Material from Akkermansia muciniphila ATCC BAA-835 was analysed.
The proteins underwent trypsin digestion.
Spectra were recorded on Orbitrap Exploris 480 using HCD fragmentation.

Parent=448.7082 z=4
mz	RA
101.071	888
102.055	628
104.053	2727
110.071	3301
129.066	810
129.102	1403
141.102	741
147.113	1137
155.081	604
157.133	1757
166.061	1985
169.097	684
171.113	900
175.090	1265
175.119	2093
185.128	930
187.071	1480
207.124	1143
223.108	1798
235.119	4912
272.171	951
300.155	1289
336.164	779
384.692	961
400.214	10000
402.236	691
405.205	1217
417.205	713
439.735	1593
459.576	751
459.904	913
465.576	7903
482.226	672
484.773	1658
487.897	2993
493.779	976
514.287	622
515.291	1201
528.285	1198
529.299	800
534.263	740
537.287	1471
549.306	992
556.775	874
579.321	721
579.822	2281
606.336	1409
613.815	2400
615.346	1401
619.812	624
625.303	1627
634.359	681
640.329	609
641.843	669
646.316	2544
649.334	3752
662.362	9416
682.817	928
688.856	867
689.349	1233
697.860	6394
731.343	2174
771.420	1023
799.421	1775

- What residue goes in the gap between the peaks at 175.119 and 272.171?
  Subtraction gives 97.052, which matches the residue mass of proline (P) (97.053).

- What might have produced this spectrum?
  MAGAPDHFQYHHQPR
Confidence: 0.99

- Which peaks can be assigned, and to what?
  y1 175.119, y2 272.171, y4 537.287, y8++ 556.775, y9++ 625.303, y9+++ 417.205, y10++ 682.817, y11++ 731.343, y11+++ 487.897, a2 175.090, imm(Q) 101.071, imm(M) 104.053, imm(H) 110.071

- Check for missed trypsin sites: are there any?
  Zero.

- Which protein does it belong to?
  Abhydrolase family protein (Amuc_1391, B2UKU2), residues 358 to 372.

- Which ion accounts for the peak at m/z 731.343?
  The signal at m/z 731.343 is annotated y11++: the last 11 residues (PDHFQYHHQPR), charge 2+.

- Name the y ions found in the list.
  y1, y2, y4, y8, y9, y10 and y11.